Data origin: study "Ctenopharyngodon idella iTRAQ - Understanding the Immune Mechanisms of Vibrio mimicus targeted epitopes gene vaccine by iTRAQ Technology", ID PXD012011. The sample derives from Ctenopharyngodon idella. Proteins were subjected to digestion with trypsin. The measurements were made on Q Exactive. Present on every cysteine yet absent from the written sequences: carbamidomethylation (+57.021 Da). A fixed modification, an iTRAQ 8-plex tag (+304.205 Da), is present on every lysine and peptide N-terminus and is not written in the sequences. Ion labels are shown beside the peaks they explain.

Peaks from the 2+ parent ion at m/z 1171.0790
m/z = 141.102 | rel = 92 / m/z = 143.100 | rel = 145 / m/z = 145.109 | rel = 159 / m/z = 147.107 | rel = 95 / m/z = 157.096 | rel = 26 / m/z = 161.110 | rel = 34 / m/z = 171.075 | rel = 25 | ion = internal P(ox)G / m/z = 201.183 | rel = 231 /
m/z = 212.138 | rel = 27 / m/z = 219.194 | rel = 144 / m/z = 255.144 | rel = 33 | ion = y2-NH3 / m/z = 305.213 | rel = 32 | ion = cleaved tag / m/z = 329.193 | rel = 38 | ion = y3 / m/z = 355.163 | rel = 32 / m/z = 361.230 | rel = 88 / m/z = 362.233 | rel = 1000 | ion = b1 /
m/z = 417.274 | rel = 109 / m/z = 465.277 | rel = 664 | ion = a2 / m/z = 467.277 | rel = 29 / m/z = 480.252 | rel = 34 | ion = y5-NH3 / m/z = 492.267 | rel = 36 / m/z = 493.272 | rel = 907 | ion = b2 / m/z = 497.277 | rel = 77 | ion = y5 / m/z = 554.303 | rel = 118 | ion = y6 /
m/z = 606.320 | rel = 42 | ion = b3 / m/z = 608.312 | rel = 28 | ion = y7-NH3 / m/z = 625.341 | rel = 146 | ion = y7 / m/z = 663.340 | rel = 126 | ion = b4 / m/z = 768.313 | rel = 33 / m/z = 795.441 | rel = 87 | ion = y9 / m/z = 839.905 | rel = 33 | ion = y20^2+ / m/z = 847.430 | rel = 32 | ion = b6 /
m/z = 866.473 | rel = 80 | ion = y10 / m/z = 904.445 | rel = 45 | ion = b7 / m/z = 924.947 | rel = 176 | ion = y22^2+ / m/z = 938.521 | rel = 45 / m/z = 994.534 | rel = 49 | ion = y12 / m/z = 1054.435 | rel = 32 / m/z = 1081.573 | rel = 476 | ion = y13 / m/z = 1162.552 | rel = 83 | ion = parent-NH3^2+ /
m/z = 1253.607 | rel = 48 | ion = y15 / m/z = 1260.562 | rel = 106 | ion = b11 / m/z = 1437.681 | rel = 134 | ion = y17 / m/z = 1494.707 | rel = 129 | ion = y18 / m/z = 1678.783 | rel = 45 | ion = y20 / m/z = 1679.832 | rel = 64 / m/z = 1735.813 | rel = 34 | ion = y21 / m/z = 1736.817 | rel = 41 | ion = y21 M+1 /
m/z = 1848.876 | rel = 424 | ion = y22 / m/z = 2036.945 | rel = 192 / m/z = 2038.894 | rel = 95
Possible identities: {"GMP(ox)GPSGPSGDSGAAGIAGPAGPR": "99%"}
Mods: oxidation on P3
Error: -0.0 ppm
Cleavages seen: 15 of 23
From protein: Collagen type I alpha 2 (COLlA2, E2IPR2)
Protein positions: 1020-1043
Organism: Ctenopharyngodon idella
Measured neutral mass: 2340.143 Da
Termini: one end was not made by the enzyme
Order not fixed by the main ion series: P5-S6, P8-S9, G10-D11, G13-A14, G16-I17, P20-A21, G22-R24